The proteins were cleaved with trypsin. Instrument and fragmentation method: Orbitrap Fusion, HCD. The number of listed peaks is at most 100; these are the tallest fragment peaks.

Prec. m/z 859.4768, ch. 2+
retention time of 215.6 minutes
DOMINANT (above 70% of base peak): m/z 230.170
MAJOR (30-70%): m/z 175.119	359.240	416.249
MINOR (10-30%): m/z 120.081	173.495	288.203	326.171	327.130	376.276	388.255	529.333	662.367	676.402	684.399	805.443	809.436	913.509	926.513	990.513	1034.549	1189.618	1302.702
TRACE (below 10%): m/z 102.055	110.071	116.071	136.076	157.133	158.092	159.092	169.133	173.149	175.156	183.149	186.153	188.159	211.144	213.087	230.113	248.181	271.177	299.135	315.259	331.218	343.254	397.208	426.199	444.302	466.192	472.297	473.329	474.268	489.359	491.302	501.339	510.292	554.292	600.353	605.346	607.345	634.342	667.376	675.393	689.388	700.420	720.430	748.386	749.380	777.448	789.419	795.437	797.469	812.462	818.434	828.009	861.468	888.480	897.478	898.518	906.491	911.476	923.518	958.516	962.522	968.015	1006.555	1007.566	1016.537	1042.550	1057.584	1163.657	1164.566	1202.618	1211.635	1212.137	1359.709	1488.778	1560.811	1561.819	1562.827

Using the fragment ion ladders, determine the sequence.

At charge 2+, a precursor m/z of 859.4768 gives a neutral mass of 1716.939 Da.

y ions: C-terminus first, starting mass water plus a proton (19.018):
y1 175.119: +156.101 = R
y2 288.203: +113.084 = L/I
y3 359.240: +71.037 = A
y4 474.268: +115.028 = D
y6 684.399: +210.131 = a gap consistent with L/I + P
y7 812.462: +128.063 = Q
y8 913.509: +101.047 = T
y9 1042.550: +129.041 = E
y10 1189.618: +147.068 = F
y11 1302.702: +113.084 = L/I
Final y -> MH+: 415.24 = W with the terminal +229.16

b series read N-terminus first; origin at a proton (1.007):
b1 416.249: +415.242 = W with the terminal +229.16
b2 529.333: +113.084 = L/I
b3 676.402: +147.069 = F
b4 805.443: +129.041 = E
b5 906.491: +101.048 = T
b6 1034.549: +128.058 = Q
b ion 1359.709: +325.160 = an unread stretch
(MH+ - H2O) less the final b ion: 340.23 = an unread stretch

Combined: [+229.1629]-WLFETQ<gap 210.131>DALR. These steps give only the mass of each gap. Any L could be I.

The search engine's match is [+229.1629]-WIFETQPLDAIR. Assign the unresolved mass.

210.131 = PL (calculated 210.137)
Peptide mass: 1716.940 Da (calculated).

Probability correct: 99%
Ions assigned: y_1+ 175.119, y_2+ 288.203, y_3+ 359.240, y_4+ 474.268, y_6+ 684.399, y_7+ 812.462, y_8+ 913.509, y_9+ 1042.550, y_10+ 1189.618, y_11+ 1302.702, b_1+ 416.249, b_2+ 529.333, b_3+ 676.402, b_4+ 805.443, b_5+ 906.491, b_6+ 1034.549, b_9+ 1359.709, y_1-NH3+ 158.092, y_2-NH3+ 271.177, y_6-NH3+ 667.376, y_7-NH3+ 795.437, b_5-H2O+ 888.480, b_6-H2O+ 1016.537, a_1+ 388.255, a_2+ 501.339, a_4+ 777.448, a_6+ 1006.555, int. PL-CO 183.149, int. PL 211.144, int. TQ 230.113, int. PLD 326.171, int. PLDA 397.208, int. PLDAI 510.292, Imm-E 102.055, Imm-F 120.081, Imm-W 159.092, cleaved tag 230.170